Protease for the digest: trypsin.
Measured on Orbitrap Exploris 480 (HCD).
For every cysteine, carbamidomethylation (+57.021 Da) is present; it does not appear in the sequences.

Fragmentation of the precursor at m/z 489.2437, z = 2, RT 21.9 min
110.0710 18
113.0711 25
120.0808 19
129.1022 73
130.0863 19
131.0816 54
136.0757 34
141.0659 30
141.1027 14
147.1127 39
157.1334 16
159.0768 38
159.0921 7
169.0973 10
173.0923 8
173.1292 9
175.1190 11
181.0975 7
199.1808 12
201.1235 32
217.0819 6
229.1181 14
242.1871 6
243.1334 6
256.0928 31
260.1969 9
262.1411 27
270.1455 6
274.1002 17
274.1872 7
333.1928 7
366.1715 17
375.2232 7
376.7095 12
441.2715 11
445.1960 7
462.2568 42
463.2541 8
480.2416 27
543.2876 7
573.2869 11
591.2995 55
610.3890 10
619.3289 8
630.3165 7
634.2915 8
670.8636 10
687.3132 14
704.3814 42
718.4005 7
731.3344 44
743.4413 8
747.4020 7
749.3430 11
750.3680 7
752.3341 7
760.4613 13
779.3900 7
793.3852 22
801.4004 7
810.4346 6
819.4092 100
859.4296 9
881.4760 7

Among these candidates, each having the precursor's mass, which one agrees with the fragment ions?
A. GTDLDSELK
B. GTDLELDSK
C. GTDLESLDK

The answer is C. b and y ion matches: 7 for A, 7 for B and 9 for C.

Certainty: very strong
Identified fragments: 129.10: y1-H2O, 130.09: y1-NH3, 131.08: a2, 141.07: b2-H2O, 147.11: y1, 159.08: b2, 173.13: SL-CO internal, 201.12: SL internal, 217.08: TD internal, 229.12: DL internal, 243.13: LE internal, 256.09: b3-H2O, 262.14: y2, 274.10: b3, 375.22: y3, 445.20: DLES internal, 462.26: y4, 480.24: prec-H2O²⁺, 573.29: y5-H2O, 591.30: y5, 704.38: y6, 801.40: y7-H2O, 819.41: y7